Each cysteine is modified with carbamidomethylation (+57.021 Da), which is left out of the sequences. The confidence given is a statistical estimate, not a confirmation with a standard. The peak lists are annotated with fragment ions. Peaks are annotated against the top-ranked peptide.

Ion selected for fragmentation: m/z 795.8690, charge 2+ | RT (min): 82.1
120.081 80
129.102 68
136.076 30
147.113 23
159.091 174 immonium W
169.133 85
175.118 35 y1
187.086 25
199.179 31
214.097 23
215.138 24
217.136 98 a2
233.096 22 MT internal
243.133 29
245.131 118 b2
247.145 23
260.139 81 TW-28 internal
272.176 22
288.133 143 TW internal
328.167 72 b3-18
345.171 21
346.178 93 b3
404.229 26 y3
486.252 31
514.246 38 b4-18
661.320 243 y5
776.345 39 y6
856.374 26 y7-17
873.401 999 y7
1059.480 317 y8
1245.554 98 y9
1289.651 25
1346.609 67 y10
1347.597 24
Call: LMTWWPDQETQR (very high)
PTMs: none
Elemental formula: C71H103N19O21S
Cleavages seen: 8 of 11
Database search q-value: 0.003
Protein match: Glucosyltransferase-SI (gtfC, P13470)
Position in protein: 296-307
Specificity: one end was not made by the enzyme
Residues whose order the peaks leave open: L1-M2, Q8-E9, T10-Q11

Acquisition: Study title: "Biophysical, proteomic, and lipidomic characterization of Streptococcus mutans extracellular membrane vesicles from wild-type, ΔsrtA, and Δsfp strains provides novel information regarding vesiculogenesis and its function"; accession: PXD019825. The sample was taken from Streptococcus mutans serotype C. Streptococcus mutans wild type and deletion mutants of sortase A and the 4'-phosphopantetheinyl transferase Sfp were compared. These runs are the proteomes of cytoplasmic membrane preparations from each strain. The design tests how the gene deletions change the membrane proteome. The sample: material: cytoplasmic membrane; medium: Terleckyj defined medium; genotype: srtA deletion. The enzyme used for digestion was trypsin. Instrument for these spectra: Q Exactive HF.